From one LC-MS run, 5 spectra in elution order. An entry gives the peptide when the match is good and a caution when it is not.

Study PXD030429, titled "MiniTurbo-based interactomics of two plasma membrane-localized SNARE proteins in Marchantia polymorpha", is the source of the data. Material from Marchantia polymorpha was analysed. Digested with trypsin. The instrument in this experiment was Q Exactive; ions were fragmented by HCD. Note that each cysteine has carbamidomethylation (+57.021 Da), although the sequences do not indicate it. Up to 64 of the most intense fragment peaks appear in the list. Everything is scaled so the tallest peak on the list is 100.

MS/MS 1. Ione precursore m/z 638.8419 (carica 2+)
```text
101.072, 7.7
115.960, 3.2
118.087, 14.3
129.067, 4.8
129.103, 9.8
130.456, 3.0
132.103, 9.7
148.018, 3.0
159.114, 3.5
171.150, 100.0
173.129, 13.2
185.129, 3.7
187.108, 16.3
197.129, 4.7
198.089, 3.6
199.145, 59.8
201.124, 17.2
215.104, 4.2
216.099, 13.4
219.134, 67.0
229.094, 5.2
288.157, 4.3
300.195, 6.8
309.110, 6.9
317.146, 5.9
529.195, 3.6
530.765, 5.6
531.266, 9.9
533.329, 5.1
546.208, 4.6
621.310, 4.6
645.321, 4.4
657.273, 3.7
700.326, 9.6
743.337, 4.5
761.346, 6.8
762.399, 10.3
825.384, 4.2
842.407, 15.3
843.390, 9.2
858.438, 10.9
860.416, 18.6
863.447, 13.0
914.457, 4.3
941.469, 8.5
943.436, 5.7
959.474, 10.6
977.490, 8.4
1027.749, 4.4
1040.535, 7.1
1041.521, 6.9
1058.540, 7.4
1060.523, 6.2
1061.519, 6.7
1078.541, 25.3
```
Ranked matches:
1. VVTNTNDKSVTV, probability 99%
Share of listed intensity explained: 70% | Termini: one end was not made by the enzyme
Matched peaks:
```text
101.072, 7.7 [n/a]
115.960, 3.2 [n/a]
118.087, 14.3 [y(1)]
129.067, 4.8 [n/a]
129.103, 9.8 [n/a]
130.456, 3.0 [n/a]
132.103, 9.7 [n/a]
148.018, 3.0 [n/a]
159.114, 3.5 [int. SV-CO]
171.150, 100.0 [a(2)]
173.129, 13.2 [n/a]
185.129, 3.7 [n/a]
187.108, 16.3 [int. SV]
197.129, 4.7 [n/a]
198.089, 3.6 [int. TN-H2O]
199.145, 59.8 [b(2)]
201.124, 17.2 [y(2)-H2O]
215.104, 4.2 [n/a]
216.099, 13.4 [int. TN]
219.134, 67.0 [y(2)]
229.094, 5.2 [n/a]
288.157, 4.3 [int. SVT]
300.195, 6.8 [b(3)]
309.110, 6.9 [n/a]
317.146, 5.9 [int. TNT]
529.195, 3.6 [n/a]
530.765, 5.6 [y(10)-H2O++]
531.266, 9.9 [y(10)-NH3++]
533.329, 5.1 [y(5)]
546.208, 4.6 [n/a]
621.310, 4.6 [n/a]
645.321, 4.4 [n/a]
657.273, 3.7 [n/a]
700.326, 9.6 [n/a]
743.337, 4.5 [n/a]
761.346, 6.8 [n/a]
762.399, 10.3 [y(7)]
825.384, 4.2 [n/a]
842.407, 15.3 [n/a]
843.390, 9.2 [n/a]
858.438, 10.9 [n/a]
860.416, 18.6 [n/a]
863.447, 13.0 [y(8)]
914.457, 4.3 [n/a]
941.469, 8.5 [b(9)-H2O]
943.436, 5.7 [n/a]
959.474, 10.6 [b(9)]
977.490, 8.4 [y(9)]
1027.749, 4.4 [n/a]
1040.535, 7.1 [b(10)-H2O]
1041.521, 6.9 [b(10)-NH3]
1058.540, 7.4 [b(10)]
1060.523, 6.2 [y(10)-H2O]
1061.519, 6.7 [y(10)-NH3]
1078.541, 25.3 [y(10)]
```

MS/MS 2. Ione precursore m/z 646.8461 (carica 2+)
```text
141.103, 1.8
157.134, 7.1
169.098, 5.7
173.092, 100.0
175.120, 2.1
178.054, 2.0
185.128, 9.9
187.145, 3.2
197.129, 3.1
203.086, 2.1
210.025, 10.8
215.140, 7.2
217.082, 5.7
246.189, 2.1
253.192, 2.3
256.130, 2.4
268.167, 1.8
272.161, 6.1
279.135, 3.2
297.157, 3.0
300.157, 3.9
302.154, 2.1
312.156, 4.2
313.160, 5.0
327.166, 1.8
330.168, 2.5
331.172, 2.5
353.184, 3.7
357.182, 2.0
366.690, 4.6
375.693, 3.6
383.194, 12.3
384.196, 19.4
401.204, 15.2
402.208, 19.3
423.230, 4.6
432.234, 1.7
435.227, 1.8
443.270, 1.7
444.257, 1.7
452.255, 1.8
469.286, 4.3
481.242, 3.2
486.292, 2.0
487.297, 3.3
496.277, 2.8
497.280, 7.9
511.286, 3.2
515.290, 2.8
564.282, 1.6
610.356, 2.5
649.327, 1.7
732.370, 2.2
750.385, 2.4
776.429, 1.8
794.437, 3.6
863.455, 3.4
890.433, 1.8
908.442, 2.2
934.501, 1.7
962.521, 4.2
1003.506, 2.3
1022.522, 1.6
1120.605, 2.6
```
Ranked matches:
1. SAPAPSPAQTIVPG, probability 80%
Matched peaks:
```text
141.103, 1.8 [n/a]
157.134, 7.1 [n/a]
169.098, 5.7 [n/a]
173.092, 100.0 [y(2)]
175.120, 2.1 [n/a]
178.054, 2.0 [n/a]
185.128, 9.9 [n/a]
187.145, 3.2 [n/a]
197.129, 3.1 [n/a]
203.086, 2.1 [n/a]
210.025, 10.8 [n/a]
215.140, 7.2 [n/a]
217.082, 5.7 [n/a]
246.189, 2.1 [n/a]
253.192, 2.3 [n/a]
256.130, 2.4 [b(3)]
268.167, 1.8 [n/a]
272.161, 6.1 [y(3)]
279.135, 3.2 [n/a]
297.157, 3.0 [int. PAQ]
300.157, 3.9 [n/a]
302.154, 2.1 [n/a]
312.156, 4.2 [n/a]
313.160, 5.0 [n/a]
327.166, 1.8 [b(4)]
330.168, 2.5 [n/a]
331.172, 2.5 [n/a]
353.184, 3.7 [int. PAPS]
357.182, 2.0 [n/a]
366.690, 4.6 [n/a]
375.693, 3.6 [n/a]
383.194, 12.3 [n/a]
384.196, 19.4 [n/a]
401.204, 15.2 [n/a]
402.208, 19.3 [n/a]
423.230, 4.6 [n/a]
432.234, 1.7 [n/a]
435.227, 1.8 [n/a]
443.270, 1.7 [n/a]
444.257, 1.7 [n/a]
452.255, 1.8 [n/a]
469.286, 4.3 [n/a]
481.242, 3.2 [int. PSPAQ]
486.292, 2.0 [y(5)]
487.297, 3.3 [n/a]
496.277, 2.8 [n/a]
497.280, 7.9 [n/a]
511.286, 3.2 [int. PAQTI]
515.290, 2.8 [n/a]
564.282, 1.6 [n/a]
610.356, 2.5 [int. PAQTIV]
649.327, 1.7 [n/a]
732.370, 2.2 [n/a]
750.385, 2.4 [n/a]
776.429, 1.8 [n/a]
794.437, 3.6 [n/a]
863.455, 3.4 [n/a]
890.433, 1.8 [b(10)-H2O]
908.442, 2.2 [b(10)]
934.501, 1.7 [n/a]
962.521, 4.2 [n/a]
1003.506, 2.3 [n/a]
1022.522, 1.6 [n/a]
1120.605, 2.6 [b(12)]
```

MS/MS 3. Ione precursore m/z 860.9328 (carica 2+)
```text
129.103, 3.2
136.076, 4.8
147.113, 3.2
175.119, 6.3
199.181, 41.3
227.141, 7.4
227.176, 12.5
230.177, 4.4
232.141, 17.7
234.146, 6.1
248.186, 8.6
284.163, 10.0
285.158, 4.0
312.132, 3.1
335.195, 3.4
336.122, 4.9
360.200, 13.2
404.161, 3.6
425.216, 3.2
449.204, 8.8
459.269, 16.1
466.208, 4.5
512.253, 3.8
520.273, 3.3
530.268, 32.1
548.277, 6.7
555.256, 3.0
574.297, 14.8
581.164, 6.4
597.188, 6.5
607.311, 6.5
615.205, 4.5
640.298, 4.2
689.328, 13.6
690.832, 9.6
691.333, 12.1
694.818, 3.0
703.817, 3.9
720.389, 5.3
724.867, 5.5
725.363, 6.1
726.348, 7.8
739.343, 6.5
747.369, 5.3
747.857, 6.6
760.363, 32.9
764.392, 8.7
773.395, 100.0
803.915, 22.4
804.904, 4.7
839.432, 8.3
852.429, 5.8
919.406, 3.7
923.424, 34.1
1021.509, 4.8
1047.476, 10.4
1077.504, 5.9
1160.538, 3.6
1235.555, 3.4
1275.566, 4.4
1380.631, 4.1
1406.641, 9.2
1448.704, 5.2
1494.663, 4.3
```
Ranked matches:
1. SSPPSGSVDSVLSGQTSK with an M+1 precursor, probability 90%
Share of listed intensity explained: 25%
Matched peaks:
```text
129.103, 3.2 [y(1)-H2O]
136.076, 4.8 [n/a]
147.113, 3.2 [y(1)]
175.119, 6.3 [n/a]
199.181, 41.3 [n/a]
227.141, 7.4 [n/a]
227.176, 12.5 [n/a]
230.177, 4.4 [n/a]
232.141, 17.7 [n/a]
234.146, 6.1 [y(2)]
248.186, 8.6 [n/a]
284.163, 10.0 [n/a]
285.158, 4.0 [n/a]
312.132, 3.1 [n/a]
335.195, 3.4 [y(3)]
336.122, 4.9 [n/a]
360.200, 13.2 [n/a]
404.161, 3.6 [n/a]
425.216, 3.2 [n/a]
449.204, 8.8 [n/a]
459.269, 16.1 [n/a]
466.208, 4.5 [n/a]
512.253, 3.8 [n/a]
520.273, 3.3 [y(5)]
530.268, 32.1 [n/a]
548.277, 6.7 [n/a]
555.256, 3.0 [n/a]
574.297, 14.8 [n/a]
581.164, 6.4 [n/a]
597.188, 6.5 [n/a]
607.311, 6.5 [y(6)]
615.205, 4.5 [n/a]
640.298, 4.2 [n/a]
689.328, 13.6 [n/a]
690.832, 9.6 [n/a]
691.333, 12.1 [n/a]
694.818, 3.0 [n/a]
703.817, 3.9 [n/a]
720.389, 5.3 [y(7)]
724.867, 5.5 [y(15)++]
725.363, 6.1 [y(15)++ 13C]
726.348, 7.8 [n/a]
739.343, 6.5 [n/a]
747.369, 5.3 [n/a]
747.857, 6.6 [n/a]
760.363, 32.9 [n/a]
764.392, 8.7 [y(16)-H2O++]
773.395, 100.0 [y(16)++]
803.915, 22.4 [n/a]
804.904, 4.7 [n/a]
839.432, 8.3 [n/a]
852.429, 5.8 [n/a]
919.406, 3.7 [n/a]
923.424, 34.1 [n/a]
1021.509, 4.8 [y(10)]
1047.476, 10.4 [n/a]
1077.504, 5.9 [n/a]
1160.538, 3.6 [n/a]
1235.555, 3.4 [n/a]
1275.566, 4.4 [n/a]
1380.631, 4.1 [n/a]
1406.641, 9.2 [n/a]
1448.704, 5.2 [y(15)]
1494.663, 4.3 [n/a]
```

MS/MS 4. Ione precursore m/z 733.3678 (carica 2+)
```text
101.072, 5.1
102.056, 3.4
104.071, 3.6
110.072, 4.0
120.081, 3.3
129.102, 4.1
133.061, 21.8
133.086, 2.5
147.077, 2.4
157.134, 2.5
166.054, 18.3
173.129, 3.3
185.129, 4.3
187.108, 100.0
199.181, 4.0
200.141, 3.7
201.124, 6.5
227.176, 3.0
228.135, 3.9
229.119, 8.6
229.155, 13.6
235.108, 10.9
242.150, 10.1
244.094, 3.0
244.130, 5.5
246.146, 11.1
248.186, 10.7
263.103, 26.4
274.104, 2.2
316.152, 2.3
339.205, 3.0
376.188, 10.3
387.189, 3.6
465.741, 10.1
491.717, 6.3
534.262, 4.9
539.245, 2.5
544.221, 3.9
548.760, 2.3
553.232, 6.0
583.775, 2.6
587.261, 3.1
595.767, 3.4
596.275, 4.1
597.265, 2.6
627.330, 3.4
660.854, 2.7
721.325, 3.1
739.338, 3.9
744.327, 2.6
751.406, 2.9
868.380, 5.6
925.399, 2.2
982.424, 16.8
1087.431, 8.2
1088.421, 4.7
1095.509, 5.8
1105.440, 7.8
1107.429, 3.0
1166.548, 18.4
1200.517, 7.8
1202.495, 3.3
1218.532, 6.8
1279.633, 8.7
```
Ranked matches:
1. GAHTADSVEGGIAIPA, probability 99%
Share of listed intensity explained: 44% | Termini: one end was not made by the enzyme
Matched peaks:
```text
101.072, 5.1 [a(2)]
102.056, 3.4 [imm E]
104.071, 3.6 [n/a]
110.072, 4.0 [imm H]
120.081, 3.3 [n/a]
129.102, 4.1 [n/a]
133.061, 21.8 [n/a]
133.086, 2.5 [n/a]
147.077, 2.4 [n/a]
157.134, 2.5 [n/a]
166.054, 18.3 [n/a]
173.129, 3.3 [n/a]
185.129, 4.3 [n/a]
187.108, 100.0 [y(2)]
199.181, 4.0 [n/a]
200.141, 3.7 [n/a]
201.124, 6.5 [n/a]
227.176, 3.0 [n/a]
228.135, 3.9 [int. GGI]
229.119, 8.6 [n/a]
229.155, 13.6 [n/a]
235.108, 10.9 [n/a]
242.150, 10.1 [int. GIA]
244.094, 3.0 [int. EGG]
244.130, 5.5 [n/a]
246.146, 11.1 [n/a]
248.186, 10.7 [n/a]
263.103, 26.4 [n/a]
274.104, 2.2 [int. ADS]
316.152, 2.3 [int. SVE]
339.205, 3.0 [n/a]
376.188, 10.3 [n/a]
387.189, 3.6 [n/a]
465.741, 10.1 [n/a]
491.717, 6.3 [b(11)++]
534.262, 4.9 [n/a]
539.245, 2.5 [n/a]
544.221, 3.9 [n/a]
548.760, 2.3 [n/a]
553.232, 6.0 [b(6)]
583.775, 2.6 [b(13)++]
587.261, 3.1 [n/a]
595.767, 3.4 [n/a]
596.275, 4.1 [n/a]
597.265, 2.6 [n/a]
627.330, 3.4 [n/a]
660.854, 2.7 [n/a]
721.325, 3.1 [b(8)-H2O]
739.338, 3.9 [b(8)]
744.327, 2.6 [n/a]
751.406, 2.9 [n/a]
868.380, 5.6 [b(9)]
925.399, 2.2 [b(10)]
982.424, 16.8 [b(11)]
1087.431, 8.2 [n/a]
1088.421, 4.7 [n/a]
1095.509, 5.8 [b(12)]
1105.440, 7.8 [n/a]
1107.429, 3.0 [n/a]
1166.548, 18.4 [b(13)]
1200.517, 7.8 [n/a]
1202.495, 3.3 [n/a]
1218.532, 6.8 [n/a]
1279.633, 8.7 [b(14)]
```

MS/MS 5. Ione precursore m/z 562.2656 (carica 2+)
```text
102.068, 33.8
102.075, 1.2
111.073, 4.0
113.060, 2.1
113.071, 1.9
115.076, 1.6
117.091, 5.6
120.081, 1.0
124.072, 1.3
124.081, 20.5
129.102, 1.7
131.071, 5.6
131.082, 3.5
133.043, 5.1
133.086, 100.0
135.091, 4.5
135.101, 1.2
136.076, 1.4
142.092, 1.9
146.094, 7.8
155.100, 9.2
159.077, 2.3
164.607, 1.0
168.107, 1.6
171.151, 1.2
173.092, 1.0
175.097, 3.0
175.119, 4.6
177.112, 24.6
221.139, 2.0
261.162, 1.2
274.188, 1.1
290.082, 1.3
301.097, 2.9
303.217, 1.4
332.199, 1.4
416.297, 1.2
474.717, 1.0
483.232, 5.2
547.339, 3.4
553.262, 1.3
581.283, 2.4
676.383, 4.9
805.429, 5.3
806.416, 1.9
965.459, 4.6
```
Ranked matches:
1. GTCEEMLKR, probability 90%
Share of listed intensity explained: 16% | Termini: one end was not made by the enzyme
Matched peaks:
```text
102.068, 33.8 [n/a]
102.075, 1.2 [n/a]
111.073, 4.0 [n/a]
113.060, 2.1 [n/a]
113.071, 1.9 [n/a]
115.076, 1.6 [n/a]
117.091, 5.6 [n/a]
120.081, 1.0 [n/a]
124.072, 1.3 [n/a]
124.081, 20.5 [n/a]
129.102, 1.7 [n/a]
131.071, 5.6 [n/a]
131.082, 3.5 [a(2)]
133.043, 5.1 [imm C(cam)]
133.086, 100.0 [n/a]
135.091, 4.5 [n/a]
135.101, 1.2 [n/a]
136.076, 1.4 [n/a]
142.092, 1.9 [n/a]
146.094, 7.8 [n/a]
155.100, 9.2 [n/a]
159.077, 2.3 [b(2)]
164.607, 1.0 [n/a]
168.107, 1.6 [n/a]
171.151, 1.2 [n/a]
173.092, 1.0 [n/a]
175.097, 3.0 [n/a]
175.119, 4.6 [y(1)]
177.112, 24.6 [n/a]
221.139, 2.0 [n/a]
261.162, 1.2 [n/a]
274.188, 1.1 [n/a]
290.082, 1.3 [n/a]
301.097, 2.9 [b(3)-H2O]
303.217, 1.4 [y(2)]
332.199, 1.4 [n/a]
416.297, 1.2 [y(3)]
474.717, 1.0 [y(7)-NH3++]
483.232, 5.2 [y(7)++]
547.339, 3.4 [y(4)]
553.262, 1.3 [p-H2O++]
581.283, 2.4 [n/a]
676.383, 4.9 [y(5)]
805.429, 5.3 [y(6)]
806.416, 1.9 [n/a]
965.459, 4.6 [y(7)]
```